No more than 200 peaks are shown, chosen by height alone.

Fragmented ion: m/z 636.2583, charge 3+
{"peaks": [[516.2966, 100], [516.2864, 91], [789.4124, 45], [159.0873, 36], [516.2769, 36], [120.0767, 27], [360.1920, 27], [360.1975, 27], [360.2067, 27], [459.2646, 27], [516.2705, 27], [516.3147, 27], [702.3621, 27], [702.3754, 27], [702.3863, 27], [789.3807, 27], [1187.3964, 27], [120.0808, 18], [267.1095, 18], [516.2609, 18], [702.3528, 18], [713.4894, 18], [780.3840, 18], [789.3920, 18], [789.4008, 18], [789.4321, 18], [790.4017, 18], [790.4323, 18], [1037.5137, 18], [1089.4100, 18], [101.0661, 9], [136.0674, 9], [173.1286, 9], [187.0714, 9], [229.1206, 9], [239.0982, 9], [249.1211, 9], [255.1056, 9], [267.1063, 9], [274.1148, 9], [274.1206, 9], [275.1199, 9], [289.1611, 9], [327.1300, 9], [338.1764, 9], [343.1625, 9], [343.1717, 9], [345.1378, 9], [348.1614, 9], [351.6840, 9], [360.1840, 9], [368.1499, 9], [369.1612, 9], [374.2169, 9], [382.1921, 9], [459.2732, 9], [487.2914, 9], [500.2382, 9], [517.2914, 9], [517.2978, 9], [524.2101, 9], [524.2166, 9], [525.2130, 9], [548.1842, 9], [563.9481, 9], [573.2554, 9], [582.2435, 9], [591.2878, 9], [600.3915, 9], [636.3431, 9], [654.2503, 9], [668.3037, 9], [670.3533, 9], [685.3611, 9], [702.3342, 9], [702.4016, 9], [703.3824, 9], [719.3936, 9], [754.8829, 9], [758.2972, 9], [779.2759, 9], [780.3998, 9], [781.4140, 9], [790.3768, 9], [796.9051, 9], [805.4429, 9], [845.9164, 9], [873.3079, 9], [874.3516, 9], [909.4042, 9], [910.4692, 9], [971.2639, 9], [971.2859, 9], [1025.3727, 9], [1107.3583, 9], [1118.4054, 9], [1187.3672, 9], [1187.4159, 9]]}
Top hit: HETS[+79.9663]SM[+15.9949]SDFSWGVANR [long shot, 30%] / HETSS[+79.9663]M[+15.9949]SDFSWGVANR [long shot, 30%] / HETSSM[+15.9949]S[+79.9663]DFSWGVANR [long shot, 25%] / HET[+79.9663]SSM[+15.9949]SDFSWGVANR [long shot, 10%]
These differ only in where the modification sits.
Precursor neutral mass: 1905.753 Da
Labelled peaks (first sequence):
- y5, 516.2864
- y3, 360.1975
- y4, 459.2646
- y6, 702.3621
- imm F, 120.0808
- b2, 267.1095
- y7, 789.4008
- y2, 289.1611
- y3-NH3, 343.1717
- y6²⁺, 351.6840
- b3, 368.1499
- y5 M+1, 517.2914
- b5-H3PO4, 524.2101
- b8-H3PO4, 873.3079
- b8, 971.2859
- b10-H2O, 1187.3672

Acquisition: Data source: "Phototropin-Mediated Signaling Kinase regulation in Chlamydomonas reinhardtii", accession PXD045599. Biological source: Chlamydomonas reinhardtii. Enzymatic digestion was performed using trypsin. Tandem mass spectra were obtained on TripleTOF 5600.